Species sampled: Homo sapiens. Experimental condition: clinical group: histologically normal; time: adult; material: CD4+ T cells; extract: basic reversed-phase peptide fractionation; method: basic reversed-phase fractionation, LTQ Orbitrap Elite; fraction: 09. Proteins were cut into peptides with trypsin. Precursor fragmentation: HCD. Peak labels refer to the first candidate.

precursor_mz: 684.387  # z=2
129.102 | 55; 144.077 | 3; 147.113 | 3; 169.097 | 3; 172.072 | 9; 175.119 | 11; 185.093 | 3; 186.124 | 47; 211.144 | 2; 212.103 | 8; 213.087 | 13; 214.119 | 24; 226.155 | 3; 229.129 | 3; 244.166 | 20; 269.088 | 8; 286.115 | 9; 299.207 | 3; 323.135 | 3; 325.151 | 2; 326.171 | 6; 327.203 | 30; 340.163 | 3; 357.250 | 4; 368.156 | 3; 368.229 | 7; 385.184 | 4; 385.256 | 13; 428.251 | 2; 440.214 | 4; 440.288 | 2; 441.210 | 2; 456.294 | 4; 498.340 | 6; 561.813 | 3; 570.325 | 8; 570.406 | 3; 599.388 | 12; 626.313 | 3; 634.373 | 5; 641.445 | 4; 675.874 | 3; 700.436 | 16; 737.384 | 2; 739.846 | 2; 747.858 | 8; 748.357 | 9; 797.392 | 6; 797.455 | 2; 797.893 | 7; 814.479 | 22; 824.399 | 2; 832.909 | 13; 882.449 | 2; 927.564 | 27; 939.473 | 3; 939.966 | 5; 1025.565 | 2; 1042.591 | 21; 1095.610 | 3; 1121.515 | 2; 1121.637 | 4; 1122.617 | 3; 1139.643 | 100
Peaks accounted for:
175.119  y_1+
385.256  y_3+
498.340  y_4+
599.388  y_5+
700.436  y_6+
814.479  y_7+
927.564  y_8+
1042.591  y_9+
1139.643  y_10+
570.325  y_10++
634.373  y_11++
229.129  b_2+
441.210  b_4+
368.229  y_3-NH3+
797.455  y_7-NH3+
1025.565  y_9-NH3+
1121.637  y_10-H2O+
1122.617  y_10-NH3+
561.813  y_10-NH3++
212.103  b_2-NH3+
675.874  parent-NH3++
185.093  PD-CO internal
211.144  LP internal
213.087  PD internal
226.155  KP internal
326.171  PDL internal
440.214  PDLN internal
Potential peptides:
1. [+43.0058]-GKPDLNTTLPIR - high, 99%
Mods: carbamylation on the N-terminus | Explained intensity: 50% | Bonds covered: 10 of 11 | Protein's organism: Homo sapiens | Observed mass: 1366.759 Da